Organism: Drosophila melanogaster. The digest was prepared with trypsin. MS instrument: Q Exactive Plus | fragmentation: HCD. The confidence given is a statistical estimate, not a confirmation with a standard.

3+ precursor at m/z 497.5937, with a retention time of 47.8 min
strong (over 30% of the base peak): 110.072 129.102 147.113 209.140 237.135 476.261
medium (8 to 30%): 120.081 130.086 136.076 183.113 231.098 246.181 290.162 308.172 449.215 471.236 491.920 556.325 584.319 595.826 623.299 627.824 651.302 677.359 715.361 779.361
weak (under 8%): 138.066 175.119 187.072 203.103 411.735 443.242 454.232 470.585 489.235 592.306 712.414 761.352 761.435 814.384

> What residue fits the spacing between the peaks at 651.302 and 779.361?
The observed gap, 128.059, agrees with the residue mass of glutamine (Q), 128.059.

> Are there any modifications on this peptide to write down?
Yes, the peptide bears oxidation on M9.

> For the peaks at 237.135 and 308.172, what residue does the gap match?
Delta = 71.037; match: alanine (A) (residue mass 71.037).

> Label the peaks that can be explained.
147.113 is y1 +K | 246.181 is y2 +V | 651.302 is y5 +EM(+15.99)E | 779.361 is y6 +Q | 454.232 is y7^2+ +K | 592.306 is y9^2+ +YL | 627.824 is y10^2+ +A | 677.359 is y11^2+ +V | 237.135 is b2 +HV | 308.172 is b3 +A | 471.236 is b4 +Y | 584.319 is b5 +L | 712.414 is b6 +K | 623.299 is b10^2+ | 129.102 is y1-18 | 130.086 is y1-17 | 715.361 is y6-64 | 761.352 is y6-18 | 595.826 is y10-64^2+ | 290.162 is b3-18 | 411.735 is b7-18^2+ | 476.261 is b8-18^2+ | 209.140 is a2 | 443.242 is a4 | 556.325 is a5 | 491.920 is parent-17^3+ | 110.072 is Imm-H | 136.076 is Imm-Y

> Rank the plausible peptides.
HVAYLKQEM(+15.99)EVK (prob. 0.99)

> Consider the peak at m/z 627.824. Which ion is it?
mz=627.824; ion=y10^2+; description=the last 10 residues (AYLKQEMEVK), charge 2+